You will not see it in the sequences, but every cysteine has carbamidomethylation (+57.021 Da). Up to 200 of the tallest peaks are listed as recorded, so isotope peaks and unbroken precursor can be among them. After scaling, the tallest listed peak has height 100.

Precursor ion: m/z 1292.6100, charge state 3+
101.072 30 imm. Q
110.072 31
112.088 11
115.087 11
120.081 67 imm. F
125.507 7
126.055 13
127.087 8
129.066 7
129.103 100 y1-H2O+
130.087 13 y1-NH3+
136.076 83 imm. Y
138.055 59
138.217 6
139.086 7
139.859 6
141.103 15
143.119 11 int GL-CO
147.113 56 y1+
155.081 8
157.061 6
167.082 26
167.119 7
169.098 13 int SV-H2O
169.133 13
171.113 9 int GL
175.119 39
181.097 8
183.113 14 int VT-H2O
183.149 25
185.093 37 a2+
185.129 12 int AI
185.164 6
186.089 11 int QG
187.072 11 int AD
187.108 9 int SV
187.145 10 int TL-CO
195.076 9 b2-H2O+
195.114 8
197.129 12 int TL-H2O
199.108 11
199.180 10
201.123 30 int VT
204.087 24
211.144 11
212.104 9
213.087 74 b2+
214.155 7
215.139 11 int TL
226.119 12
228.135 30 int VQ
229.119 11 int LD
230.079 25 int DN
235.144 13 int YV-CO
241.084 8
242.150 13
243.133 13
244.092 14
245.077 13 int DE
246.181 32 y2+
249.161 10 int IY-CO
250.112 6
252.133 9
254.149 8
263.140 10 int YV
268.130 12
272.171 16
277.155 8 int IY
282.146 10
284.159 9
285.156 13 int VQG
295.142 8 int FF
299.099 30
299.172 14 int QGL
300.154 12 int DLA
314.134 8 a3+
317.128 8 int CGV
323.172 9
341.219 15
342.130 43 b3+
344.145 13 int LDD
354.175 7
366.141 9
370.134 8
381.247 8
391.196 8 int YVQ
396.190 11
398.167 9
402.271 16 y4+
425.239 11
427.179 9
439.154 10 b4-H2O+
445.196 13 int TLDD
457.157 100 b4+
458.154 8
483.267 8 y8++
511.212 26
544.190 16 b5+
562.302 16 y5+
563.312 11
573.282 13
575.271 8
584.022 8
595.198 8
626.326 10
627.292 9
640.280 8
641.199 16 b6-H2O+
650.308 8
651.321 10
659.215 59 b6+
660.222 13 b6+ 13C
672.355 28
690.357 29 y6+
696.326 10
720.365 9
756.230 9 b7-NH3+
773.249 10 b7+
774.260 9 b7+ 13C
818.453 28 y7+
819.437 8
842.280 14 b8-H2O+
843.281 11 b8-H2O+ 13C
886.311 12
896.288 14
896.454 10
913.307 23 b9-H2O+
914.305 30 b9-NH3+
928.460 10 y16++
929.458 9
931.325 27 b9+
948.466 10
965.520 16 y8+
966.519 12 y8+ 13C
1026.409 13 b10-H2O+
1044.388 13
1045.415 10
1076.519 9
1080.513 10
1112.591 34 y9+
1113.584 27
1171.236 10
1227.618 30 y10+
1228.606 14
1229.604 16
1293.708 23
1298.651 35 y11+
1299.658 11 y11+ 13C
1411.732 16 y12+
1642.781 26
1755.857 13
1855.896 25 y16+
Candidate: PDEDSDNSAIYVQGLNDSVTLDDLADFFKQCGVVK picked at isotope +1
Est. probability: 0.85
Modified residues: only the fixed ones
Formula: C167H256N42O62S
Organism: Homo sapiens
Residues the ladder does not order: P1-D2, S8-A9, I10-V19, T20-D23, G32-V33

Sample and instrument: This one is from Homo sapiens. MS2 fragmentation method: HCD.